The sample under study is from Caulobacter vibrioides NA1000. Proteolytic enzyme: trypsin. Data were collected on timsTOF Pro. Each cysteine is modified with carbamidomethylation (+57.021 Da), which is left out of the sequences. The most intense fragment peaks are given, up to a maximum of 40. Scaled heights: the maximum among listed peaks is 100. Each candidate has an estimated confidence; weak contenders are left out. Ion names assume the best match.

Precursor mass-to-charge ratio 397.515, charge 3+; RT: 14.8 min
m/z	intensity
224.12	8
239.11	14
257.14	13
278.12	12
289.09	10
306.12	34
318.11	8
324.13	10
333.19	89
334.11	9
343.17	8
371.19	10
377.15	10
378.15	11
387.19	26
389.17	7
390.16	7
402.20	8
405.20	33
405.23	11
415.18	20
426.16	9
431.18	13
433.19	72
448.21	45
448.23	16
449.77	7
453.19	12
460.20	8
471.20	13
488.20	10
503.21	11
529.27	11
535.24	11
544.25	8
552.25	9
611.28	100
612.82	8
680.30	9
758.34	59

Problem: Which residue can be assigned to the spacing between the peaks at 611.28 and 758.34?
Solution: Observed 147.06, residue mass 147.07, matched to phenylalanine (F).

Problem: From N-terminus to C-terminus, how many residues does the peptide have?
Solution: Its length is 10 residues.

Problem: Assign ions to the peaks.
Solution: b2+ (239.11); b3-H2O+ (278.12); y3+ (333.19); a4+ (405.20); b4-H2O+ (415.18); y4-NH3+ (431.18); b4+ (433.19); y4+ (448.21); y5+ (611.28); y6+ (758.34)

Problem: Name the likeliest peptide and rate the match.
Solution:
#1 HTGHFYDSAR	99%

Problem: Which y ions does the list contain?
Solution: y3, y4, y5 and y6.

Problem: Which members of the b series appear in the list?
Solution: b2 and b4.